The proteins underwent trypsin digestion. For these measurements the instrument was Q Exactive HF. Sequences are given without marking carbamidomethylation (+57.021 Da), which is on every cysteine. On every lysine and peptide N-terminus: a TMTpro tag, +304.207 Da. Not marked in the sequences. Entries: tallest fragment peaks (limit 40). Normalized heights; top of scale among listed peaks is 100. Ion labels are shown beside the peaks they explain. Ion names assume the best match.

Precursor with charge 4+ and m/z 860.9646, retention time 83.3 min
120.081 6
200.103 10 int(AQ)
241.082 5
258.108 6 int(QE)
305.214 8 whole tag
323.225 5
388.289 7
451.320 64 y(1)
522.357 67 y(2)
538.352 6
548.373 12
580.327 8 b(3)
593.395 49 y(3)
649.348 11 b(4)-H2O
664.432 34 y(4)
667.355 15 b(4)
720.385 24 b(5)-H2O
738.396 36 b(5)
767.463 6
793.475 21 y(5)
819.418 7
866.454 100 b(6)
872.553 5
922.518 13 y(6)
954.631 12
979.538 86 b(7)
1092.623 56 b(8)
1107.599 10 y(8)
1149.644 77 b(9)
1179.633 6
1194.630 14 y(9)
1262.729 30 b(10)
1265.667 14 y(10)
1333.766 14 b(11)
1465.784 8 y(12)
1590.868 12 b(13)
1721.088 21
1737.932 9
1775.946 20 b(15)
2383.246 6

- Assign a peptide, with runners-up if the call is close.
  STSSAQLLGLAQENATVSIASGQEEAAAK (very strong)

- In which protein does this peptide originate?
  Protein phosphatase 1 regulatory subunit 21 (Ppp1r21, F1LYZ8), residues 606 to 634.

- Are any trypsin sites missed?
  No site was missed.

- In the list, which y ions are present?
  y1, y2, y3, y4, y5, y6, y8, y9, y10 and y12.